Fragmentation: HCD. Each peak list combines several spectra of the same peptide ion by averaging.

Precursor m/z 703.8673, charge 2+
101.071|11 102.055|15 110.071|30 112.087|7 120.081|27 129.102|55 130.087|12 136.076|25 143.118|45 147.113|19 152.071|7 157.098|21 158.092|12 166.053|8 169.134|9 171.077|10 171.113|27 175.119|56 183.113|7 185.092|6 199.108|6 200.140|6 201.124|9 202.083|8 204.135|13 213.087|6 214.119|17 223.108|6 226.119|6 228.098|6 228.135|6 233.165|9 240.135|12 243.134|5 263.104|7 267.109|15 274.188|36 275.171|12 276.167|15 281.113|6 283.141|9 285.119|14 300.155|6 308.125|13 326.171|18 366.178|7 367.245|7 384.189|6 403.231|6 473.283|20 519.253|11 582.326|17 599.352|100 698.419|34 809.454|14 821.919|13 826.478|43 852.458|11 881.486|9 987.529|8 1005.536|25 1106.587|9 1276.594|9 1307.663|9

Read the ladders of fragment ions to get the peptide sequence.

The 2+ precursor ion, m/z 703.8673, has neutral mass 1405.720 Da.

Reading the y ions from the C-terminus, with water plus a proton (19.018) as the start:
y1 175.119: +156.101 = R
y2 274.188: +99.069 = V
y3 403.231: +129.043 = E
y5 599.352: +196.121 = a mass that would fit P + V
y6 698.419: +99.067 = V
y7 826.478: +128.059 = Q
y8 1005.536: +179.058 = Y(+15.99)
y9 1106.587: +101.051 = T
y(n) 1307.663: +201.076 = a mass that would fit N + S
Mass difference, last y ion to MH+: 99.06 = V

b-ion series, N-terminus onward, starting at 1.007 (a proton):
b(n) 157.098: +156.091 = a mass that would fit R, or G + V
b(n) 214.119: +57.021 = G

From b 157.098, y 1307.663 and the neutral mass: 57.03 = G
From b 214.119, y 1106.587 and the neutral mass: 87.03 = S

Together the steps give VGGSTY[Oxidation]QV{196.121}EVR, with each open stretch written as its mass.

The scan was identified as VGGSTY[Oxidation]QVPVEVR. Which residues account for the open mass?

196.121 Da is PV, whose residues add up to 196.121.
Total: 1405.720 Da calculated, 1405.720 Da from the precursor.

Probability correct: 0.99
Peak identities: y1 (175.119), y2 (274.188), y3 (403.231), y5 (599.352), y6 (698.419), y7 (826.478), y8 (1005.536), y9 (1106.587), y12 (1307.663), b2 (157.098), b3 (214.119), y1-NH3 (158.092), y5-NH3 (582.326), y7-NH3 (809.454), y8-H2O (987.529), b4-H2O (283.141), b5-H2O (384.189), a2 (129.102), internal QV-CO (200.140), internal GGS (202.083), internal QV (228.135), internal TY[Oxidation]-H2O (263.104), internal TY[Oxidation] (281.113), internal Y[Oxidation]Q (308.125), internal PVE (326.171), Imm-Q (101.071), Imm-E (102.055), Imm-R-NH3 (112.087), Imm-Y (136.076)